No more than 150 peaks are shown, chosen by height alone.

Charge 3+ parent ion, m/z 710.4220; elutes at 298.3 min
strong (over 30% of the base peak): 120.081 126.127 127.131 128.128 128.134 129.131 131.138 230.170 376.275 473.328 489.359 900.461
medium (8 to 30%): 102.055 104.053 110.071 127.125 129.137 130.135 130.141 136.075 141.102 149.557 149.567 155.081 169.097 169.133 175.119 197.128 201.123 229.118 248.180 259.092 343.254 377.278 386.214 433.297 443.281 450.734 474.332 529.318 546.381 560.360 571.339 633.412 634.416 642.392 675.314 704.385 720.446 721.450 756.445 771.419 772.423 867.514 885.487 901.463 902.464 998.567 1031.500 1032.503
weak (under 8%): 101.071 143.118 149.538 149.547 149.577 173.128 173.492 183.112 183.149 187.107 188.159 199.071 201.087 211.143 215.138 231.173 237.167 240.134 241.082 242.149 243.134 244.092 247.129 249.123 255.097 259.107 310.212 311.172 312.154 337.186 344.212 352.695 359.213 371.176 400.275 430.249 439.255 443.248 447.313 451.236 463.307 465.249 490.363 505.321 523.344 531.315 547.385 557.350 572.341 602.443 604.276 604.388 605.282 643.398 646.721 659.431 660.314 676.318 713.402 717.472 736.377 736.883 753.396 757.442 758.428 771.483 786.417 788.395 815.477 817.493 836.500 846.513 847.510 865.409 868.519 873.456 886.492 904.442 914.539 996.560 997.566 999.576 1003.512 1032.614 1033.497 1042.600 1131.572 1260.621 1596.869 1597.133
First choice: (+229.16)-EAVLNELVSVEDLLK(+229.16)
Estimated confidence: confident, 99%
Modified residues: a TMT 6/10/11-plex tag on the N-terminus and a TMT 6/10/11-plex tag on K15
Formula: C90[13C]8H167N19[15N]2O30
Explained intensity: 39%
Protein: Mitochondrial fission 1 protein (A0A8D1P3K3)
Organism: Sus scrofa
Measured neutral mass: 2128.244 Da
Stretches of unproven order: L4-N5, S9-V10
Annotation: y1 (376.28) | y2 (489.36) | y3 (602.44) | y4 (717.47) | y5 (846.51) | y7 (1032.61) | b1 (359.21) | b2 (430.25) | b3 (529.32) | b5 (756.45) | b6 (885.49) | b7 (998.57) | imm E (102.06) | whole tag (230.17) | reporter ion (126.13) | reporter ion (127.13) | reporter ion (127.13) | reporter ion (128.13) | reporter ion (128.13) | reporter ion (129.13) | reporter ion (129.14) | reporter ion (130.14) | reporter ion (130.14) | reporter ion (131.14) | whole tag 13C (231.17) | y1 13C (377.28) | y2 13C (490.36) | b5 13C (757.44) | b6 13C (886.49) | b7 13C (999.58)
Probably co-isolated: (+229.16)-NVQAEEMVEFSSGLK(+229.16) [z=3] - b2 (443.28) | y3 (546.38) | b3 (571.34) | y4 (633.41) | y5 (720.45) | b5 (771.42) | y6 (867.51) | b6 (900.46) | y7 (996.56) | b7 (1031.50)

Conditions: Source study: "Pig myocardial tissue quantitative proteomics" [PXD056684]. The sample is from Sus scrofa domesticus. Experimental condition: strain: Large White; material: myocardial tissue. Proteolysis: trypsin. Fragmentation: HCD; instrument: Orbitrap Fusion.